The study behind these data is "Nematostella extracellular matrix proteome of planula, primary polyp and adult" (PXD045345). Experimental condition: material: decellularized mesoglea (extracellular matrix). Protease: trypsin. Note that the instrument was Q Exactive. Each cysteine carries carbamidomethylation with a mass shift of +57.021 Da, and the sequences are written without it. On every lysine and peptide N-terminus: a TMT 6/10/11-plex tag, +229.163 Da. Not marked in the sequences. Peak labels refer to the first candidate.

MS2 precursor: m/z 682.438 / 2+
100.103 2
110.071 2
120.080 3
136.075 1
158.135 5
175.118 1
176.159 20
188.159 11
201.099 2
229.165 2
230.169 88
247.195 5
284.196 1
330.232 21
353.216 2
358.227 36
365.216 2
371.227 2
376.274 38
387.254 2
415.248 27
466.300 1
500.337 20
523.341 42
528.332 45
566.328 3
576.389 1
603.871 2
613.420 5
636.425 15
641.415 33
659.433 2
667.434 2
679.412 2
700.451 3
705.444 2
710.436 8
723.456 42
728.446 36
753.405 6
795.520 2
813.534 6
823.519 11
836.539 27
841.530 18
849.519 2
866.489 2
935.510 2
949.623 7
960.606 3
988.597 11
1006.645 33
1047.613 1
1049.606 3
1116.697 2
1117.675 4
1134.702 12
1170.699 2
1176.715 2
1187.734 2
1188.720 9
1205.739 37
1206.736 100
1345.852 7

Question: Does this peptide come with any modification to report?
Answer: No, there is none to report.

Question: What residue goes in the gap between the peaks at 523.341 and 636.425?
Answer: The gap amounts to 113.084; the matching residue is leucine or isoleucine (L/I) at residue mass 113.084.

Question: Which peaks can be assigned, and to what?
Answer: 376.274 [y1 +K] | 523.341 [y2 +F] | 636.425 [y3 +I] | 723.456 [y4 +S] | 836.539 [y5 +L] | 949.623 [y6 +L] | 1006.645 [y7 +G] | 358.227 [b1 +Q] | 415.248 [b2 +G] | 528.332 [b3 +L] | 641.415 [b4 +L] | 728.446 [b5 +S] | 841.530 [b6 +I] | 988.597 [b7 +F] | 705.444 [y4-H2O] | 710.436 [b5-H2O] | 823.519 [b6-H2O] | 330.232 [a1] | 387.254 [a2] | 500.337 [a3] | 613.420 [a4] | 700.451 [a5] | 813.534 [a6] | 960.606 [a7] | 284.196 [internal GLL] | 371.227 [internal GLLS] | 120.080 [imm. F] | 230.169 [tag ion]

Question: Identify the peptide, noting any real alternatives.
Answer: QGLLSIFK (0.99)

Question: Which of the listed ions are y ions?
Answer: y1, y2, y3, y4, y5, y6 and y7.

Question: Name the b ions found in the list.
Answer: b1, b2, b3, b4, b5, b6 and b7.

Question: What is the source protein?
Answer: Armadillo segment polarity protein (NEMVEDRAFT_v1g121854, A7SKL8), residues 212 to 219.